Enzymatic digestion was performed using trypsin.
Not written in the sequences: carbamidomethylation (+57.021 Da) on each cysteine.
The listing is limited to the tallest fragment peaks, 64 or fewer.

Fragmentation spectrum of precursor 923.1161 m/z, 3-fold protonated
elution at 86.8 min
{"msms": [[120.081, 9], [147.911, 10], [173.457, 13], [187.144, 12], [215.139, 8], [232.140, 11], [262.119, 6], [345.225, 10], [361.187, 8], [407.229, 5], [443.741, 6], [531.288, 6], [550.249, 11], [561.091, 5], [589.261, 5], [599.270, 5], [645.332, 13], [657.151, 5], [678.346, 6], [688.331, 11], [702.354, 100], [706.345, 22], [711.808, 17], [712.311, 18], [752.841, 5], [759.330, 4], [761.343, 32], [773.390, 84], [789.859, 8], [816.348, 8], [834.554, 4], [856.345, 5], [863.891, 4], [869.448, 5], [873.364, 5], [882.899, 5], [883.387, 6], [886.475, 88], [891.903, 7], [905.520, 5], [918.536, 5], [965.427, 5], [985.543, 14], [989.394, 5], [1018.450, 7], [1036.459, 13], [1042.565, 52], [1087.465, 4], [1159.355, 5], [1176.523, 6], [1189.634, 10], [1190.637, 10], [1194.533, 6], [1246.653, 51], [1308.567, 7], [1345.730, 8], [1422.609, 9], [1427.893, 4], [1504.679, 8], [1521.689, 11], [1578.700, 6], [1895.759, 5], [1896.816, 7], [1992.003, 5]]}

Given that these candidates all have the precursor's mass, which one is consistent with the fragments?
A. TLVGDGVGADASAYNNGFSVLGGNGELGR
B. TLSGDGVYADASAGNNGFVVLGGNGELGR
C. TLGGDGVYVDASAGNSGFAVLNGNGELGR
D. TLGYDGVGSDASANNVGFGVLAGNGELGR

D, TLGYDGVGSDASANNVGFGVLAGNGELGR. The number of matched b and y ions is 6 for A, 6 for B, 8 for C and 23 for D.

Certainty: very strong, 99%
Peaks accounted for: [(232.140, "y2"), (345.225, "y3"), (531.288, "y5"), (645.332, "y6"), (702.354, "y7"), (773.390, "y8"), (886.475, "y9"), (443.741, "y9++"), (985.543, "y10"), (1042.565, "y11"), (1189.634, "y12"), (1246.653, "y13"), (1345.730, "y14"), (215.139, "b2"), (550.249, "b5"), (706.345, "b7"), (965.427, "b10"), (1036.459, "b11"), (1194.533, "b13"), (1308.567, "b14"), (1422.609, "b15"), (1521.689, "b16"), (1578.700, "b17"), (869.448, "y9-NH3"), (589.261, "b6-H2O"), (688.331, "b7-H2O"), (1018.450, "b11-H2O"), (1176.523, "b13-H2O"), (187.144, "a2"), (678.346, "a7"), (262.119, "int. GFG"), (361.187, "int. VGFG"), (120.081, "imm. F"), (1190.637, "y12 M+1")]